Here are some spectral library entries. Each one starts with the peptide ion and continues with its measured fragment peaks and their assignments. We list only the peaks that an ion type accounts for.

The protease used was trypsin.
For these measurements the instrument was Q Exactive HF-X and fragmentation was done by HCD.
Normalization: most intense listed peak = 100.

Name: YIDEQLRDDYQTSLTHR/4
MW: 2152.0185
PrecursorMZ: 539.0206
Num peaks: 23
101.073 10 imm Q
102.057 3 imm E
136.078 100 imm Y
175.122 13 y1
201.126 3 internal SL
217.085 8 internal DE-CO
229.121 3 internal ID
245.080 6 internal DE
249.163 42 a2
277.159 6 b2
307.179 3 y5++
312.183 6 y2
357.703 3 y6++
413.231 18 y3
526.318 13 y4
574.771 3 b9++
613.351 20 y5
714.400 22 y6
752.889 3 y12++
808.408 4 y13-NH3++
816.922 3 y13++
825.433 3 y7-NH3
1148.535 3 b9
Reliability: 99%

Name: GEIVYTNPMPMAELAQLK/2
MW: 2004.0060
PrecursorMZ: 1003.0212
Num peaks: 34
129.104 9 y1-H2O
136.078 13 imm Y
147.115 8 y1
185.167 6 internal IV-CO
187.074 17 b2
213.162 6 internal IV
215.142 4 internal EI-CO
235.148 5 internal VY-CO
243.137 6 internal EI
260.201 9 y2
263.142 7 internal VY
265.122 5 internal YT
272.163 10 a3
300.160 77 b3
371.234 17 y3-NH3
379.166 5 internal YTN
388.260 8 y3
399.229 31 b4
459.301 13 y4
534.300 8 a5
562.296 9 b5
572.387 10 y5
645.332 8 b6-H2O
663.344 8 b6
701.429 5 y6
759.379 6 b7-H2O
760.365 7 b7-NH3
772.471 7 y7
1000.563 56 y9
1131.612 8 y10
1228.659 100 y11
1342.702 25 y12
1443.751 28 y13
1606.825 15 y14
Reliability: 99%

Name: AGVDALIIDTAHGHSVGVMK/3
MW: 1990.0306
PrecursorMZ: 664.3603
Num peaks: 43
110.073 10 imm H
129.068 14 b2
129.104 29 y1-H2O
130.088 10 y1-NH3
147.115 24 y1
157.099 7 internal GV
157.136 8 internal AL-CO
185.131 7 internal AL
187.074 12 internal DA
199.183 17 internal LI-CO
200.142 8 a3
215.106 15 internal VD
227.179 12 internal LI
228.138 28 b3
272.128 20 internal GVD
278.157 30 y2
286.145 11 internal VDA
298.217 7 internal ALI
300.160 36 internal DAL
325.153 9 b4-H2O
343.166 34 b4
386.211 10 a5
413.245 17 internal DALI
414.204 21 b5
434.251 20 y4
476.252 11 y9++
499.295 13 a6
527.288 15 b6
562.294 16 y11++
619.810 33 y12++
676.353 76 y13++
723.887 8 y14-H2O++
732.895 100 y14++
789.439 62 y15++
814.436 24 y8
824.957 37 y16++
873.463 8 y17-H2O++
882.471 70 y17++
951.499 25 y9
1022.533 9 y10
1123.580 9 y11
1238.619 16 y12
1351.695 14 y13
Reliability: 99%

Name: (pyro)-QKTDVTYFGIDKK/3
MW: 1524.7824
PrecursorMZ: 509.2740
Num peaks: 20
101.073 10 imm Q
120.083 87 imm F
129.104 63 y1-H2O
130.089 10 y1-NH3
136.078 100 imm Y
147.115 19 y1
223.111 10 b2-NH3
240.138 12 b2
275.212 19 y2
341.187 7 b3
354.213 10 y6++
390.241 8 y3
456.214 10 b4
555.285 11 b5
560.348 43 y5
638.324 14 b6-H2O
707.420 30 y6
801.390 7 b7-H2O
819.399 8 b7
870.485 11 y7
Reliability: 99%

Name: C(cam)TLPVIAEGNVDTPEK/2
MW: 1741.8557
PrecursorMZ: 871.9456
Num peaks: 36
129.104 4 y1-H2O
133.045 10 a1
147.115 9 y1
169.136 21 internal PV-CO
187.147 9 internal TL-CO
197.131 28 internal PV
211.147 5 internal LP
215.142 10 internal TL
234.094 16 a2
244.078 76 b2-H2O
262.089 61 b2
310.217 20 internal LPV
347.178 6 a3
357.164 72 b3-H2O
373.213 26 y3
375.175 39 b3
381.253 8 internal PVIA
472.230 6 b4
474.263 18 y4
510.298 6 internal PVIAE
543.305 5 a5
553.293 6 b5-H2O
571.299 13 b5
589.292 8 y5
684.863 24 y13++
688.367 5 y6
741.409 9 y14++
802.408 5 y7
859.429 24 y8
988.470 24 y9
1059.510 50 y10
1172.596 39 y11
1271.664 9 y12
1350.710 4 y13-H2O
1368.721 100 y13
1481.797 5 y14
Reliability: 99%